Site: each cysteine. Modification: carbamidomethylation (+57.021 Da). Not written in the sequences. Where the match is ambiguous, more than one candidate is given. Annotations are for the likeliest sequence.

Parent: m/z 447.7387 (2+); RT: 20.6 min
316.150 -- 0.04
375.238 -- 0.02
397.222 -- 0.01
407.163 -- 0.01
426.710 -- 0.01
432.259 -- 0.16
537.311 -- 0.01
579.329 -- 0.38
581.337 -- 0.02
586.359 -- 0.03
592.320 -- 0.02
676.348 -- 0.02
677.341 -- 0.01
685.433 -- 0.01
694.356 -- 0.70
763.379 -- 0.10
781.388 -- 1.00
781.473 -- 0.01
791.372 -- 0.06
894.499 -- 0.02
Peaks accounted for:
ion	m/z
y7	781.388
y6	694.356
y5	579.329
y4	432.259
y7-H2O	763.379
b3	316.150
y6-H2O	676.348
y3	375.238
Proposed peptide: LSDFGLSR
P(correct): 65%
Alternative assignments: LSDFGISR - 35%
Observed mass: 893.463 Da

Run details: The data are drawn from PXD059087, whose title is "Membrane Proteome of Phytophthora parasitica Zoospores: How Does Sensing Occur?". The sample analysed here came from Phytophthora nicotianae. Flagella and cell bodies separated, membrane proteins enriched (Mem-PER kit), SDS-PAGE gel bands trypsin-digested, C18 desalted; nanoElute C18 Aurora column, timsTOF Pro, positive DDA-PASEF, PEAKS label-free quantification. Recorded for this sample: material: zoospore flagella membrane fraction; time: zoospore stage; medium: V8 liquid medium, then 2% water agar for 7 days, zoospores released in water; extract: membrane-enriched (Mem-PER), SDS-PAGE gel band in-gel tryptic digest. Proteins were cut into peptides with trypsin. The peptides were measured on timsTOF Pro.